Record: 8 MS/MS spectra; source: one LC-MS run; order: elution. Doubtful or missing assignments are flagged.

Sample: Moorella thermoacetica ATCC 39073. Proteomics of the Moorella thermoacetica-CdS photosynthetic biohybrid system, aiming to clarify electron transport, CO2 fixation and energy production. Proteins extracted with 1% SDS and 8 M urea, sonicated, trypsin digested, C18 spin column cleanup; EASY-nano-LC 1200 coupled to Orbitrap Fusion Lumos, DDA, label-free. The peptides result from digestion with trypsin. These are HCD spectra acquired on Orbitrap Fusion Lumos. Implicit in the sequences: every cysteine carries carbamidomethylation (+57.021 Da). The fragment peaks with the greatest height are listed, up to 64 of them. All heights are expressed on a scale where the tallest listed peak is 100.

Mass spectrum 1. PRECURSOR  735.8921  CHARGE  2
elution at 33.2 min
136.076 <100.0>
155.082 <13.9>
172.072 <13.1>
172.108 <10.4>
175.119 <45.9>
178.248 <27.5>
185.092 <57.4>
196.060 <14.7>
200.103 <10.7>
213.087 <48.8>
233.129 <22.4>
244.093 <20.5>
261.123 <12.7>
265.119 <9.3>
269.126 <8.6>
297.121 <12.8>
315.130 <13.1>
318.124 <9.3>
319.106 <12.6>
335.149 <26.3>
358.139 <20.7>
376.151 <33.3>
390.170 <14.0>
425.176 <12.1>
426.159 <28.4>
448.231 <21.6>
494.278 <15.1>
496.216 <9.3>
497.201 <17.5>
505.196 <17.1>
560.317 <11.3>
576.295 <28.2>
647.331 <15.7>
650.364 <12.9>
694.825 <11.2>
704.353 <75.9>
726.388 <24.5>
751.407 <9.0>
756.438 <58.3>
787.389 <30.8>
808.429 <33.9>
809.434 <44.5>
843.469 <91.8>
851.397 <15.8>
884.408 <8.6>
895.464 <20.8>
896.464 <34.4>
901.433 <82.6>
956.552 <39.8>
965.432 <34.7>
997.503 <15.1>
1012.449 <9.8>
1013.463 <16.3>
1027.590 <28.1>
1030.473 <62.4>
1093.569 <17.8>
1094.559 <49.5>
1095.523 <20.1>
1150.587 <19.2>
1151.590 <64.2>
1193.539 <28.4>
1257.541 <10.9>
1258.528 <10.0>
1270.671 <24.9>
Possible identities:
1. QAGGEAISPVASQVR isolated at M+1 - 99%
Bonds covered: 7 of 14
Assignments: 843.469 is y8, 756.438 is y7, 175.119 is y1, 956.552 is y9, 426.159 is b5-NH3, 1027.590 is y10, 1270.671 is y13, 726.388 is p-H2O 2+, 244.093 is internal-GGE, 497.201 is b6-NH3, 315.130 is internal-AGGE, 297.121 is b4-NH3, 425.176 is b5-H2O, 560.317 is y5, 200.103 is b2, 172.108 is a2, 496.216 is b6-H2O

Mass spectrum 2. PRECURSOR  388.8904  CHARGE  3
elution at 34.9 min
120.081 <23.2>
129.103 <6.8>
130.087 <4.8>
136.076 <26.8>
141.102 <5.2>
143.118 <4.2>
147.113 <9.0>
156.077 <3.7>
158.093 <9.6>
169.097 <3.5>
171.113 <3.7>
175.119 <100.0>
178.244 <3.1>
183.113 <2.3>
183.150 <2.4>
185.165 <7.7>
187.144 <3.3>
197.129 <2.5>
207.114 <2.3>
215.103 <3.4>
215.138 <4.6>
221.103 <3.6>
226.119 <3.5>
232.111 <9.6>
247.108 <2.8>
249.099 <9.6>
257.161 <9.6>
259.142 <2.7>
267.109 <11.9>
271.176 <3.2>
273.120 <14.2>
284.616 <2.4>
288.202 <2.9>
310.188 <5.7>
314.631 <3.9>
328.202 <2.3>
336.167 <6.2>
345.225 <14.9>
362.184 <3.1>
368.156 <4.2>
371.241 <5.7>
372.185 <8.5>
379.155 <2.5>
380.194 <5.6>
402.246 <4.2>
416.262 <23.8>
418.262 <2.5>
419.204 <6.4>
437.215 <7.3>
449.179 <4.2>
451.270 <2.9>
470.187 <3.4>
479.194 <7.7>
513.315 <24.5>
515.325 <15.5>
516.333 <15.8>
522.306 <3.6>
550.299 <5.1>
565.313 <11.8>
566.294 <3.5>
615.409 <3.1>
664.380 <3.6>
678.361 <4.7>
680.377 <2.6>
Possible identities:
1. EHLGLTPAGIR isolated at M+1 - 99%
Bonds covered: 9 of 10
Assignments: 175.119 is y1, 513.315 is y5, 416.262 is y4, 345.225 is y3, 267.109 is b2, 249.099 is b2-H2O, 257.161 is y5 2+, 158.093 is y1-NH3, 437.215 is b4, 419.204 is b4-H2O, 380.194 is b3, 141.102 is internal-PA-CO, 550.299 is b5, 215.138 is internal-LT, 143.118 is internal-LG-CO, 171.113 is internal-LG, 522.306 is a5, 169.097 is internal-PA, 226.119 is internal-PAG, 187.144 is internal-LT-CO, 271.176 is y2-NH3, 362.184 is b3-H2O, 288.202 is y2, 197.129 is internal-LT-H2O, 328.202 is y3-NH3

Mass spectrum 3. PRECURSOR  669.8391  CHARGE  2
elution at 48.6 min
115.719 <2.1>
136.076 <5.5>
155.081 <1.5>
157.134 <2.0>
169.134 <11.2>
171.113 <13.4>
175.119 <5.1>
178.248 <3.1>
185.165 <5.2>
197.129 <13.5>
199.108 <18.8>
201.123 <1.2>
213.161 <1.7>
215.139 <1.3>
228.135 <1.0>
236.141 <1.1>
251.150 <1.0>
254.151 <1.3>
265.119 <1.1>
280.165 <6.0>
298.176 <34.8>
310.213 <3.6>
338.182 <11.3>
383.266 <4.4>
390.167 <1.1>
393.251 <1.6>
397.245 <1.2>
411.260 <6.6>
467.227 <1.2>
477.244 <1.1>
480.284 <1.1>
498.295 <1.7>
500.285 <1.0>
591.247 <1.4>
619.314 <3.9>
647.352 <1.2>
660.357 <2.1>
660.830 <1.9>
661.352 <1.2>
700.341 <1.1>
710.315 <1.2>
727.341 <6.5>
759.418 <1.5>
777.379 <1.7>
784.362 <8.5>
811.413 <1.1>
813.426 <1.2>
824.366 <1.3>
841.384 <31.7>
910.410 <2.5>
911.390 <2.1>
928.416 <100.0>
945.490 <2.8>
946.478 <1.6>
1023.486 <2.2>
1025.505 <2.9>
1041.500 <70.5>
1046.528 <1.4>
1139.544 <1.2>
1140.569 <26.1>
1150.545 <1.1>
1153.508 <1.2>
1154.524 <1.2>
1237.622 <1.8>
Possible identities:
1. GAYTGEVSGPMLR isolated at M+1 - 45%
Assignments: 136.076 is imm Y, 175.119 is y1, 945.490 is y9, 660.357 is y6, 759.418 is y7, 1046.528 is y10

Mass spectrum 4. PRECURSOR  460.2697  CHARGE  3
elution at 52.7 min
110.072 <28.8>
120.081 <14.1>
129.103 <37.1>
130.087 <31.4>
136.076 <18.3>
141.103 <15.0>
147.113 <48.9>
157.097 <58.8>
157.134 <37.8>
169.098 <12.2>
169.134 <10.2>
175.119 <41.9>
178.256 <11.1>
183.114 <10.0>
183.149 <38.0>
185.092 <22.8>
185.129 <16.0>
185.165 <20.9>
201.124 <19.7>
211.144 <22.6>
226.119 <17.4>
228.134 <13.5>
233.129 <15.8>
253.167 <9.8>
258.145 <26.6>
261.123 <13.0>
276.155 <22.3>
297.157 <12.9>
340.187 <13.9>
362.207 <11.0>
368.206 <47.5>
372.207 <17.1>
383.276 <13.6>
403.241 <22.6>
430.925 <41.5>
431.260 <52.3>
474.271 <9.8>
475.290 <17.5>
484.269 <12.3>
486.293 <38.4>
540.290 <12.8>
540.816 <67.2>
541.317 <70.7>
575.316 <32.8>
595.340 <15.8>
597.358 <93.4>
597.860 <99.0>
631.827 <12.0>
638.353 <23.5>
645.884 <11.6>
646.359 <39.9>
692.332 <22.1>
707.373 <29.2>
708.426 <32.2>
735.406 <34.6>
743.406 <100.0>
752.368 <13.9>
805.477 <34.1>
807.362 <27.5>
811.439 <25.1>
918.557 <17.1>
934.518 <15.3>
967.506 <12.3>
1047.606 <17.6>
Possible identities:
1. SPLLRPPMPLEK isolated at M+1 - 99%
Bonds covered: 8 of 11
Assignments: 597.860 is y10 2+ 13C, 597.358 is y10 2+, 541.317 is y9 2+ 13C, 540.816 is y9 2+, 157.097 is a2, 431.260 is y11 3+ 13C, 147.113 is y1, 430.925 is y11 3+, 486.293 is y4, 129.103 is y1-H2O, 130.087 is y1-NH3, 258.145 is y2-H2O, 811.439 is y7, 185.092 is b2, 276.155 is y2, 340.187 is internal-PLE, 383.276 is internal-LLR, 484.269 is y8 2+, 645.884 is y11 2+

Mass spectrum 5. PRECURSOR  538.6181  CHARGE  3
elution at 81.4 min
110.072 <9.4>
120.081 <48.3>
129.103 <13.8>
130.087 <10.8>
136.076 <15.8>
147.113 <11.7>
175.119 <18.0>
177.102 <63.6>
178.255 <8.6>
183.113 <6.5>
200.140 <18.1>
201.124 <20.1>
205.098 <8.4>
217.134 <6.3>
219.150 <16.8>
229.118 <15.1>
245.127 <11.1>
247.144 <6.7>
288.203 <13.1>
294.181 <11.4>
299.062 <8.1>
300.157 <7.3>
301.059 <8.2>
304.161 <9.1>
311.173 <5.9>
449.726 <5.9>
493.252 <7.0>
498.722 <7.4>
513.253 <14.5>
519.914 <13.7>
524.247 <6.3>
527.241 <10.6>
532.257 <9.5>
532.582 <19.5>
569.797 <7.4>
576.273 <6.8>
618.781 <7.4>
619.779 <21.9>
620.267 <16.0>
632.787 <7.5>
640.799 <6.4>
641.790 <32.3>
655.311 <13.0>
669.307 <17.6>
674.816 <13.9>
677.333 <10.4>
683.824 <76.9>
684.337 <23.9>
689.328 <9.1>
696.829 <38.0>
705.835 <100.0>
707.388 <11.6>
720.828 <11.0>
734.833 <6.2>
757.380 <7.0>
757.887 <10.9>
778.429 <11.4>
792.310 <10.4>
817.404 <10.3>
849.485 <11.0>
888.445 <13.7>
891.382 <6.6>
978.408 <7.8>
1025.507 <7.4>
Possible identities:
1. VFVELHDDLEAVAR isolated at M+1 - 85%
Bonds covered: 7 of 13
Assignments: 120.081 is imm F, 684.337 is b12 2+, 175.119 is y1, 219.150 is a2, 513.253 is y9 2+, 888.445 is y8, 707.388 is b6-H2O, 757.887 is y13 2+ 13C, 110.072 is imm H, 1025.507 is y9, 569.797 is y10 2+, 757.380 is y13 2+, 247.144 is b2

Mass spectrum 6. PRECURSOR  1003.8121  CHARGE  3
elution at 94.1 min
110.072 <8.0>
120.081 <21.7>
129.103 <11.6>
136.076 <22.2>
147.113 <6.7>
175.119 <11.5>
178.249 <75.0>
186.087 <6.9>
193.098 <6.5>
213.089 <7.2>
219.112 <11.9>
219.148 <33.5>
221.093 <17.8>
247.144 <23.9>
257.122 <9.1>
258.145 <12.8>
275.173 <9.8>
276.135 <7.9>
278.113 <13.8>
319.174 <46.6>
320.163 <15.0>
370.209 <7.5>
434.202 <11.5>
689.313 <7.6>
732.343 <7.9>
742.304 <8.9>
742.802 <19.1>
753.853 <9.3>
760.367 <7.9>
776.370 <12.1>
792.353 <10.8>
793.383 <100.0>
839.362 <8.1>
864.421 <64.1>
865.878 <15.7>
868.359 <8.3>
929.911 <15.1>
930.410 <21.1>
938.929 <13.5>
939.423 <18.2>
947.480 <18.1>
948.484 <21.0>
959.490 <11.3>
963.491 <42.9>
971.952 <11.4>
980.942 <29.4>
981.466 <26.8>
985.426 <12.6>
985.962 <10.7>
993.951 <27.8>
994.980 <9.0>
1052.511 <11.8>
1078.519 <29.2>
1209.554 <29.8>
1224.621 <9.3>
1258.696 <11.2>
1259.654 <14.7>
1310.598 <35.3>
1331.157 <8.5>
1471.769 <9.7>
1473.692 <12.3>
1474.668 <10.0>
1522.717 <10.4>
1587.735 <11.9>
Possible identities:
1. FVIGDKNYN(+0.98)VNGVNYTMDVAPYVDSGR isolated at M+1 - 35%
2. FVIGDKN(+0.98)YNVNGVNYTMDVAPYVDSGR isolated at M+1 - 30%
3. FVIGDKNYNVN(+0.98)GVNYTMDVAPYVDSGR isolated at M+1 - 20%
Assignments (first sequence): 793.383 is y7, 864.421 is y8, 319.174 is y3, 963.491 is y9, 1310.598 is y12, 219.148 is a2, 1209.554 is y11, 1078.519 is y10, 247.144 is b2, 136.076 is imm Y, 120.081 is imm F, 278.113 is internal-NY, 1473.692 is y13, 776.370 is y7-NH3, 1587.735 is y14, 1052.511 is b9, 175.119 is y1, 434.202 is y4, 370.209 is internal-VNGV

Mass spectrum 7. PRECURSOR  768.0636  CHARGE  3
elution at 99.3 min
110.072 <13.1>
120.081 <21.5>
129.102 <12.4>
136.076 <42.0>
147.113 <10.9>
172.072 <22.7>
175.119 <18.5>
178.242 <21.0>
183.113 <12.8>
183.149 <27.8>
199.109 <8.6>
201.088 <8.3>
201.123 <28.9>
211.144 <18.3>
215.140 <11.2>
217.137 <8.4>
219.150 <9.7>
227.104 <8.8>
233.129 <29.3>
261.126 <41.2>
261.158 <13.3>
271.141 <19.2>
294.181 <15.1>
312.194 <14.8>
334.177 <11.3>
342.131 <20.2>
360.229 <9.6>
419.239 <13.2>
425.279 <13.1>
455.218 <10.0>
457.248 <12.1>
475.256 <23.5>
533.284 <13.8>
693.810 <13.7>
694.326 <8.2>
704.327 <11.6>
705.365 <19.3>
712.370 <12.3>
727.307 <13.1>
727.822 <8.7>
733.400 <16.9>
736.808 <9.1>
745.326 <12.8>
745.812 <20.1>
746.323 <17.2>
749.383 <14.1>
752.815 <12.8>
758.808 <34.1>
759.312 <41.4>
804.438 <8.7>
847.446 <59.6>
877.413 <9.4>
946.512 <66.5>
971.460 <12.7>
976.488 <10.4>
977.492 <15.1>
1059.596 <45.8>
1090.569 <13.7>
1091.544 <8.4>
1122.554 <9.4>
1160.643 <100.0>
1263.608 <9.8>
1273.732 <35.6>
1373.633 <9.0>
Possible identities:
1. GNVVAGTVVQITDNEVMVDVGGK isolated at M+1 - 90%
Bonds covered: 9 of 22
Assignments: 475.256 is y5, 172.072 is b2, 705.365 is y7, 271.141 is b3, 261.158 is y3, 129.102 is y1-H2O, 457.248 is y5-H2O, 147.113 is y1, 1263.608 is y12, 360.229 is y4, 804.438 is y8

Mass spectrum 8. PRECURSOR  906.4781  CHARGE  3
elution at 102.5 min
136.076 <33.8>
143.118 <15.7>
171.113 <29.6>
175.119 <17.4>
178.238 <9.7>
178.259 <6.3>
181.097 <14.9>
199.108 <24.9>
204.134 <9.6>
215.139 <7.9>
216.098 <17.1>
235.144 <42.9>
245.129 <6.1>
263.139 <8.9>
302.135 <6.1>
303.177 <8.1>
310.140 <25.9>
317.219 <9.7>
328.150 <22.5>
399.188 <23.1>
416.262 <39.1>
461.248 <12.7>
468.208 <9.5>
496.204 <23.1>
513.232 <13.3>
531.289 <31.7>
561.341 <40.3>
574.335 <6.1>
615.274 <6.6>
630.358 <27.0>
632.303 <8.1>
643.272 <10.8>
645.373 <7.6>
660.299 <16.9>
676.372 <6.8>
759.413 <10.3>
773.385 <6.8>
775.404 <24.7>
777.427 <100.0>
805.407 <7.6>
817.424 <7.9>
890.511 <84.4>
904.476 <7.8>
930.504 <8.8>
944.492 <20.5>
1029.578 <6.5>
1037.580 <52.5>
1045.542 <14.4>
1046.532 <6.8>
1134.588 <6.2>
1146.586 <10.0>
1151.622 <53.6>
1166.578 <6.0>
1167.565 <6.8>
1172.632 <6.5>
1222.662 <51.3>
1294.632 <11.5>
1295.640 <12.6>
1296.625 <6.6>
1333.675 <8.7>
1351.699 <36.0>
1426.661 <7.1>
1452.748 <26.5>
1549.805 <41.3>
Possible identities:
1. ELPGSPHEVLLVLDATTGQNALSQAR isolated at M+1 - 90%
Bonds covered: 9 of 25
Assignments: 1151.622 is y22-H2O 2+, 944.492 is y9, 175.119 is y1, 1045.542 is y10, 461.248 is y4, 759.413 is y7, 1146.586 is y11, 215.139 is a2, 645.373 is y6, 1172.632 is b11, 574.335 is y5